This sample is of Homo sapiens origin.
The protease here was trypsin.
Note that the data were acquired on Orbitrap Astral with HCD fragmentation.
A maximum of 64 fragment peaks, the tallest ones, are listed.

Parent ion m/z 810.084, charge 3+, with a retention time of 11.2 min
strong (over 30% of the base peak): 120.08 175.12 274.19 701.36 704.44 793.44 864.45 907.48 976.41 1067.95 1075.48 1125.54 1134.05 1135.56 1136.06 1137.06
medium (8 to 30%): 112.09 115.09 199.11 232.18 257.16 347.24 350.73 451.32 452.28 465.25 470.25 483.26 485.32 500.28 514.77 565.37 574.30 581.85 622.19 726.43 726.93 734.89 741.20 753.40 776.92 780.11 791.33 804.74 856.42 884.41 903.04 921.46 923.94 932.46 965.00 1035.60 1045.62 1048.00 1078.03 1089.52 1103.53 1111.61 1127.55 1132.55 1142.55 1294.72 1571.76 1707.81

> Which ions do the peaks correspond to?
* 112.09 = R-NH3 immonium
* 120.08 = F immonium
* 175.12 = y1
* 257.16 = y2-NH3
* 274.19 = y2
* 452.28 = b1
* 483.26 = y4-NH3
* 500.28 = y4
* 565.37 = b2
* 701.36 = y6
* 704.44 = b3-NH3
* 726.93 = b9²⁺
* 864.45 = b11²⁺
* 921.46 = b12²⁺
* 923.94 = y15-NH3²⁺
* 932.46 = y15²⁺
* 965.00 = b13²⁺
* 976.41 = y8
* 1045.62 = b6-NH3
* 1075.48 = y9
* 1078.03 = b15²⁺
* 1127.55 = b16²⁺
* 1707.81 = y14

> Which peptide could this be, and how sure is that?
(+304.21)-FLRPMLQYVC(+57.02)DNSPEVR
Estimated confidence: very high, 99%

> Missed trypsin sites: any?
Missed sites: 0.

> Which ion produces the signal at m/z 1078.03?
m/z 1078.03 corresponds to b15²⁺, i.e. the first 15 residues (FLRPMLQYVCDNSPE), charge 2+.

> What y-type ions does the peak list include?
y1, y2, y4, y6, y8, y9, y14 and y15.